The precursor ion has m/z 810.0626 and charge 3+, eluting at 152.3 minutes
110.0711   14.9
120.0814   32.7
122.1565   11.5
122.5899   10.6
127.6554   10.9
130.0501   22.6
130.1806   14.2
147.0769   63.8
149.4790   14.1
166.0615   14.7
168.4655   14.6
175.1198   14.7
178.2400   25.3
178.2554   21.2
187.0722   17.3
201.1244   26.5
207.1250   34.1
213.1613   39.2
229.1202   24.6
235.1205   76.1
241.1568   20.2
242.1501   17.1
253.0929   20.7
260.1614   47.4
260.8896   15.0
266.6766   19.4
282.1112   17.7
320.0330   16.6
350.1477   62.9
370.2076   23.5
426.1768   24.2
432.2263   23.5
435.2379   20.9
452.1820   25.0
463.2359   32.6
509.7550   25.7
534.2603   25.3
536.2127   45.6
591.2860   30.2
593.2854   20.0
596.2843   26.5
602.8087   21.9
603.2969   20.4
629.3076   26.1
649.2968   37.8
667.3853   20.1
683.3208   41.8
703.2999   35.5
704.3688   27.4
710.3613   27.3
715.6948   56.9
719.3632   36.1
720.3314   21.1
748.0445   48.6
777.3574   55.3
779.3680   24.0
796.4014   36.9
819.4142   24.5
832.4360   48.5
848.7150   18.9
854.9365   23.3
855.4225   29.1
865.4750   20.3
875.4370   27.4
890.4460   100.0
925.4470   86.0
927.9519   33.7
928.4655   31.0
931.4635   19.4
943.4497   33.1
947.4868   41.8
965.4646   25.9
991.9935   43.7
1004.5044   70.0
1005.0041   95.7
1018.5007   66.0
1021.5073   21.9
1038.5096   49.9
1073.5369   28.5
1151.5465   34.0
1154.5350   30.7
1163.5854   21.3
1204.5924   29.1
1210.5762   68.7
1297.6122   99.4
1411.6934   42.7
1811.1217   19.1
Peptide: no reliable match

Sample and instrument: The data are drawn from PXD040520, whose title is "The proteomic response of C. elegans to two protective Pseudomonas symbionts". The sample was prepared from Caenorhabditis elegans. Sample conditions: material: whole body; genotype: wild type; treatment: Pseudomonas lurida MYb11; time: 12 h post L4 (young adult); medium: peptone-free medium plates. Digestion enzyme: trypsin. Measured on Orbitrap Fusion Lumos (HCD).